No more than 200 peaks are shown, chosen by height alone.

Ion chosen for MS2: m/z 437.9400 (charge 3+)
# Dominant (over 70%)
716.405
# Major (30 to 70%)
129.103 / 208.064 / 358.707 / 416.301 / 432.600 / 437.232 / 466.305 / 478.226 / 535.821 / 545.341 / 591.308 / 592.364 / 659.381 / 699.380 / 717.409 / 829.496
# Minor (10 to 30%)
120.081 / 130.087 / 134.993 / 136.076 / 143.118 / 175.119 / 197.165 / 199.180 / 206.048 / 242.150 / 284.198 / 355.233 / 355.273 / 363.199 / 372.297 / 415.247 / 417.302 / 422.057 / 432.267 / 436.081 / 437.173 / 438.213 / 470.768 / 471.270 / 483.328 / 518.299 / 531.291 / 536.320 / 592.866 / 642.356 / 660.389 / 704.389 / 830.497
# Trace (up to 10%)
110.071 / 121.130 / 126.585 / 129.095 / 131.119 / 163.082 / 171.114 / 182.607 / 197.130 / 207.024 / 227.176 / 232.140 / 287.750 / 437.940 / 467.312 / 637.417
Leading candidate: KLLQIGNELRK
Assignment confidence: 90%
PTMs: none
Precursor mass error: -4.0 ppm
Intensity explained: 63%
Protein: CREB3 regulatory factor (CREBRF, Q8IUR6)
Location: 494-504
Species: Homo sapiens
Neutral mass: 1310.798 Da
Order not shown by the fragments: L9-K11
Peak annotations: y3 = 416.301, y4 = 545.341, y5 = 659.381, y6 = 716.405, y6++ = 358.707, y7 = 829.496, y7++ = 415.247, y9++ = 535.821, y10++ = 592.364, b3 = 355.273, b4 = 483.328, y1-H2O = 129.103, y1-NH3 = 130.087, y5-NH3 = 642.356, y6-NH3 = 699.380, y8-NH3++ = 470.768, b4-NH3 = 466.305, precursor-NH3+++ = 432.267, precursor+++ = 437.940, internal-IG-CO = 143.118, internal-IG = 171.114, internal-LL-CO = 199.180, internal-LL = 227.176, internal-LQ = 242.150, internal-LLQ = 355.233, y3 isotope = 417.302, b4-NH3 isotope = 467.312, y8-NH3++ isotope = 471.270, y9++ isotope = 536.320, y10++ isotope = 592.866, y5 isotope = 660.389, y6 isotope = 717.409, y7 isotope = 830.497

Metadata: Organism of origin: Homo sapiens. The sample was digested using trypsin. Fragmentation was carried out by HCD.